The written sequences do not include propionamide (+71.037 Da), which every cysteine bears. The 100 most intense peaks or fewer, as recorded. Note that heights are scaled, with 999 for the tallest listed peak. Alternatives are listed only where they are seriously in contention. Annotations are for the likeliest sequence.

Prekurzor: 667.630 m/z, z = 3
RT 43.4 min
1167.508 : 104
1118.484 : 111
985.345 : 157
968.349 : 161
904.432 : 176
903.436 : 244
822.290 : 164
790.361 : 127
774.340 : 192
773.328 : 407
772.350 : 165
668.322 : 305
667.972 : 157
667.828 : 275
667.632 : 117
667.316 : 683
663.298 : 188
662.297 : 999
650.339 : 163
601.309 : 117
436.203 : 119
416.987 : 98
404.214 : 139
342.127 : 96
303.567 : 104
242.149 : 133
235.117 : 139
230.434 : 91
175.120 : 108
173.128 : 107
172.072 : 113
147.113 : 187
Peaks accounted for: 147.113: y1, 172.072: b2, 242.149: IQ internal, 342.127: PED internal, 436.203: y4, 662.297: y6, 663.298: y6 13C, 667.632: prec^3, 667.972: prec^3 13C, 772.350: y7-H2O, 773.328: y7-NH3, 790.361: y7, 822.290: b8, 903.436: y8, 904.432: y8 13C, 985.345: b9
Putative peptide: NGGETSEM(ox)YLIQPEDSSK (prob. 0.90)
Mods: oxidation on M8
Elemental formula: C82H129N21O35S
Monoisotopic mass: 1999.8681 Da
Share of listed intensity explained: 55%
Bond coverage: 8 of 17
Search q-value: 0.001
Source protein: Fibrinogen beta chain (FGB, A0AAA9RU55)
Location: 333-350
Organism: Bos taurus

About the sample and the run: The sample under study is from Bos taurus. The sample: strain: German Holstein; material: kidney cortex and medulla; medium: total mixed ration, 15% crude protein. For digestion, trypsin was used. Run on Q Exactive HF.